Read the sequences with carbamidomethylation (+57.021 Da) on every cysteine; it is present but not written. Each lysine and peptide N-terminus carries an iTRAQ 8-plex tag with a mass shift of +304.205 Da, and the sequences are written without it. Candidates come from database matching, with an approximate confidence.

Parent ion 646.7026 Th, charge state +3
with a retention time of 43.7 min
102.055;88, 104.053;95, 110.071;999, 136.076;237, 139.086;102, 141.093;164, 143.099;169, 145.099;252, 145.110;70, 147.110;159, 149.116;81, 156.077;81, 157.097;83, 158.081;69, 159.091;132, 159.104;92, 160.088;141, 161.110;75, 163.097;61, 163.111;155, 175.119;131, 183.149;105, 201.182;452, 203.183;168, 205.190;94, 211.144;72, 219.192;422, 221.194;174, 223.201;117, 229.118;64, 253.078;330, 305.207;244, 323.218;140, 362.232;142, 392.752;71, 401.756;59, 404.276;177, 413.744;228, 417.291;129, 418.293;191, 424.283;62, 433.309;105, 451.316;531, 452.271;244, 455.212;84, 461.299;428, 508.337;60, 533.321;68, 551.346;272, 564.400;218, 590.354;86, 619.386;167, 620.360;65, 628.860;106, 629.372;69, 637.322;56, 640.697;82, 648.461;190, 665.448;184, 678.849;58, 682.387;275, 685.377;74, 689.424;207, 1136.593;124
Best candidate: FVMPLEDHTIK
Est. probability: 0.99
Other candidates: n/a
PTMs: only the fixed ones
Chemical formula: C75[13C]14H144N20[15N]2O23S
Precursor error: -2.4 ppm
Matched intensity: 33%
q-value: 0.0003
From protein: Coatomer subunit beta (C7M84_009834, A0A3R7PHF2)
Residues: 65-75
Neutral mass: 1937.086 Da
Order not shown by the fragments: F1-V2, P4-D7
Peak annotations: {"102.055": "immonium E", "104.053": "immonium M", "110.071": "immonium H", "392.752": "y4-H2O²⁺", "401.756": "y4²⁺", "424.283": "a1", "433.309": "y1-H2O", "451.316": "y1", "455.212": "int PLED", "551.346": "b2", "564.400": "y2", "628.860": "y8²⁺", "637.322": "b8²⁺", "640.697": "precursor-H2O³⁺", "665.448": "y3", "678.849": "b9-H2O²⁺", "682.387": "b3", "685.377": "y9-H2O²⁺", "1136.593": "b7"}

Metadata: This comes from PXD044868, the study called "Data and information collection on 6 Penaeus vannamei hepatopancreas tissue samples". The sample material stems from Penaeus vannamei. Recorded for this sample: material: hepatopancreas; treatment: white spot syndrome virus infection; time: 12 h post infection. Protease for the digest: trypsin. MS instrument: Q Exactive HF.